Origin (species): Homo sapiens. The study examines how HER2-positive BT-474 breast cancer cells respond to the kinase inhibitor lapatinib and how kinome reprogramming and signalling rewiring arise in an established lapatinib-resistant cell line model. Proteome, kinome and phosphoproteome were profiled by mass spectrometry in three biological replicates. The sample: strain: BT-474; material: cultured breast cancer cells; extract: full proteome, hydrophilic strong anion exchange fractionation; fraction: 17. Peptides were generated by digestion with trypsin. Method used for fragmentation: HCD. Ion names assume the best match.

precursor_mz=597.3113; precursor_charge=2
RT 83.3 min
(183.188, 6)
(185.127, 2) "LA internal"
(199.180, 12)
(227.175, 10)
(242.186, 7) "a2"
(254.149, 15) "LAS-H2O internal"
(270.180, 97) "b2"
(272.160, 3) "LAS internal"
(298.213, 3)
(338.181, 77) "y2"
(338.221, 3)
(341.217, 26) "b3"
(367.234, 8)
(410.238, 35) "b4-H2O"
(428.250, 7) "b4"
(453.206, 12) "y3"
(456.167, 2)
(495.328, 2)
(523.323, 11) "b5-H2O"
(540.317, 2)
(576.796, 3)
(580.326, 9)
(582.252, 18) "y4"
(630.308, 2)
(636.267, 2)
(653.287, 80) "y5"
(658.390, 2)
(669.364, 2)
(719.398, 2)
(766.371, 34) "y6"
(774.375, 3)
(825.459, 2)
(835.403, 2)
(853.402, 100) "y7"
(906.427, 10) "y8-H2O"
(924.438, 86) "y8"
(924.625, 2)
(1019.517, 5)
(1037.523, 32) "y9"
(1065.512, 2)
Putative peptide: [Carbamyl]-LLASIAEDYR (prob. 99%)
Theoretical neutral mass: 1192.6088 Da
Precursor error: -0.6 ppm
Explained intensity: 89%
Protein's organism: Homo sapiens
Observed mass: 1192.608 Da